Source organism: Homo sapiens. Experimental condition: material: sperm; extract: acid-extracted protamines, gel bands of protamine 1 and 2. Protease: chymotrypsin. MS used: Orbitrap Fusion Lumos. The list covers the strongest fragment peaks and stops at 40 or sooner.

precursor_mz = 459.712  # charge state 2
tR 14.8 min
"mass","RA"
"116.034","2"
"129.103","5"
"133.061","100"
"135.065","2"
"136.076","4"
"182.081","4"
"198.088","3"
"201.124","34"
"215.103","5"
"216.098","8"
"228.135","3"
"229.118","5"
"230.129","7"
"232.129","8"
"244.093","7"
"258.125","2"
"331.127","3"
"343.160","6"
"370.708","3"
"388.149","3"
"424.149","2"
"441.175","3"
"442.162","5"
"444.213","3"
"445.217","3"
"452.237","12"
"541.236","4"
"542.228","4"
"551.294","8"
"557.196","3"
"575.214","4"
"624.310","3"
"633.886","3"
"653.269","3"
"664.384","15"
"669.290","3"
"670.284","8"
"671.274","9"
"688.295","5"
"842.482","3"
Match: DINTDGAVN
Match confidence: near certain
Mods: none | Calculated mass: 917.4090 Da | Explained intensity: 61% | Protein match: Protein S100-A8 (S100A8, P05109) | Organism: Homo sapiens | Neutral mass: 917.409 Da | Order not fixed by the main ion series: D1-I2, D5-A7
Fragment matches: 133.06 [y1+], 232.13 [y2+], 229.12 [b2+], 343.16 [b3+], 444.21 [b4+], 116.03 [y1-NH3+], 215.10 [y2-NH3+], 669.29 [b7-H2O+], 201.12 [a2+], 198.09 [int. NT-H2O], 216.10 [int. NT], 228.14 [int. IN], 244.09 [int. DGA], 331.13 [int. NTD], 388.15 [int. NTDG]